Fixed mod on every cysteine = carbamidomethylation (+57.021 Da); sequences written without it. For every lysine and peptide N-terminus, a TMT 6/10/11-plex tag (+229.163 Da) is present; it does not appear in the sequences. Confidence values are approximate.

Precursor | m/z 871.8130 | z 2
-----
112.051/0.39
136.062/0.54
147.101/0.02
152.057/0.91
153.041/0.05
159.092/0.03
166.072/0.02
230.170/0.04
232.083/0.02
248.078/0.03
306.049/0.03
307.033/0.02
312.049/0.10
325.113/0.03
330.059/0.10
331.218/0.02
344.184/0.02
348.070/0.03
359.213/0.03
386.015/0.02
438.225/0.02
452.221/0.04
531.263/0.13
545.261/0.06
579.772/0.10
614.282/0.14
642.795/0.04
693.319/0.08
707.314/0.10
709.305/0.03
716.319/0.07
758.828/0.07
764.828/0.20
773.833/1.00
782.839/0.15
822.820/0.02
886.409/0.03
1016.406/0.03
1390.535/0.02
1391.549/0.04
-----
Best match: EGDRESWS(ph)S(ph)GED 90%
Modified residues: phosphorylation on S8 and phosphorylation on S9; Molecular formula: C61[13C]4H98N17[15N]O34P2; Matched intensity: 10%; Backbone bonds with an ion: 4 of 11; Protein: Nestin (NES, P48681); Organism: Homo sapiens; Measured neutral mass: 1741.611 Da; Stretches of unproven order: G2-D3, R4-S6, S8-D12
Peak annotations: Imm-W at 159.09, whole tag at 230.17, a1+ at 331.22, b1+ at 359.21, b6++ at 452.22, b3+ at 531.26, b7++ at 545.26, b8-H3PO4++ at 579.77, prec-H3PO4++ at 822.82, b6-NH3+ at 886.41

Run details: Species of origin: Homo sapiens. Experimental condition: strain: patient-derived xenograft line GBM84; material: glioblastoma xenograft tumour tissue; health: glioblastoma; method: TMT6plex labelling. Protease for the digest: trypsin. Fragmentation was carried out by HCD.